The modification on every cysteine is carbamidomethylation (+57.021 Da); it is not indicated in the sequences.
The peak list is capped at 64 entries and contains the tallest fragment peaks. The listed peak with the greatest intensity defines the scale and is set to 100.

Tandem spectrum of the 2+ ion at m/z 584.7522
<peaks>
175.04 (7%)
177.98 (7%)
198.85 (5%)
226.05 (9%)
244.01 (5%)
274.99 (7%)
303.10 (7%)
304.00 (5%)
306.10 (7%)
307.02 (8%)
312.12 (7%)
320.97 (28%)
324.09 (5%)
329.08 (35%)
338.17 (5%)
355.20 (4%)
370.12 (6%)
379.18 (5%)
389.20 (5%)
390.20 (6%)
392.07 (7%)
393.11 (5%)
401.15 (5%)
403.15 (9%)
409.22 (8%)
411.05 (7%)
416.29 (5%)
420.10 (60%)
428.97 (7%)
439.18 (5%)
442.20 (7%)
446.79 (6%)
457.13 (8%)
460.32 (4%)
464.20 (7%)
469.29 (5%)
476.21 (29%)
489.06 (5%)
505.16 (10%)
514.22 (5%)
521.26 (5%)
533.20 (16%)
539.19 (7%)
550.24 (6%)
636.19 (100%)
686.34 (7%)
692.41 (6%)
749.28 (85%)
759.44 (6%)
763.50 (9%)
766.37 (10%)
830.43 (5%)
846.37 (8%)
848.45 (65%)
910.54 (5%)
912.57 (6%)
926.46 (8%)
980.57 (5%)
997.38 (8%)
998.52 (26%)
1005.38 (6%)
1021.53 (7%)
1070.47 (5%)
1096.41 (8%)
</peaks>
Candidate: CCVICSNQK (almost certain, 99%)
PTMs: only the fixed ones
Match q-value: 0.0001
Order not fixed by the main ion series: Q8-K9
Ions assigned:
m/z 274.99: y2+
m/z 389.20: y3+
m/z 476.21: y4+
m/z 636.19: y5+
m/z 749.28: y6+
m/z 848.45: y7+
m/z 320.97: b2+
m/z 420.10: b3+
m/z 533.20: b4+
m/z 830.43: y7-H2O+
m/z 303.10: b2-H2O+
m/z 1005.38: b8-NH3+
m/z 392.07: a3+
m/z 505.16: a4+ or y8++

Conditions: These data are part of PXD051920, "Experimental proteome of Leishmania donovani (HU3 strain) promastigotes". The specimen is from Leishmania donovani. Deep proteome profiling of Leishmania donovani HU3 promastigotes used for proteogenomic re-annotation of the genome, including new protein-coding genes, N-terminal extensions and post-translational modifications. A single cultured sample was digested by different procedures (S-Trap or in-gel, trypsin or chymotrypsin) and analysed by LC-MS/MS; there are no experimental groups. Recorded for this sample: strain: HU3; material: promastigote cells; time: mid-logarithmic growth phase; medium: RPMI with 10% fetal bovine serum and hemin. Proteins were digested with trypsin. The instrument used was LTQ Orbitrap Velos. Expect fragment mass errors of up to 0.5 m/z.